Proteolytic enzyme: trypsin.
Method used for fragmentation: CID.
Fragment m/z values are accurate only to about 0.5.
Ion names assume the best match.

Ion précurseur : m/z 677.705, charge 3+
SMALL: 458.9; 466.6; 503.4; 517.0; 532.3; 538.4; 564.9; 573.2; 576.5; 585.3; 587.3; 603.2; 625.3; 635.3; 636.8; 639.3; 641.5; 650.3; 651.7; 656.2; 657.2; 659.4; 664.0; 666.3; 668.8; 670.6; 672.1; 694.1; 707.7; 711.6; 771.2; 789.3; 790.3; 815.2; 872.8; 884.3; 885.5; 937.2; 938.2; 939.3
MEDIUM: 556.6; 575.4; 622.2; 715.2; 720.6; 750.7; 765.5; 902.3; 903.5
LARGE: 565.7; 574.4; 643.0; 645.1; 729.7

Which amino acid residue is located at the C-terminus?
Lysine [K].

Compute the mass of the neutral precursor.
From (m/z − 1.00728) × 3 we get 2030.093 Da.

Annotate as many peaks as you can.
- y3, 574.4
- y6++, 565.7
- y7++, 622.2
- y9++, 715.2
- y10++, 750.7
- y11++, 815.2
- y13++, 937.2
- b6, 603.2
- b8, 789.3
- b9, 902.3
- b12++, 729.7
- b9-H2O, 884.3
- b12-H2O++, 720.6
- y3 isotope, 575.4
- b8 isotope, 790.3
- b9 isotope, 903.5

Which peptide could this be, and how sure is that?
SAEDEAADLPTK(+229.16)PTK(+229.16)
Match probability: 99%

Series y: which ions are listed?
y3, y6, y7, y9, y10, y11 and y13.

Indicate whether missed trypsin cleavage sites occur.
Count: 0.

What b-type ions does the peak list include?
b6, b8, b9 and b12.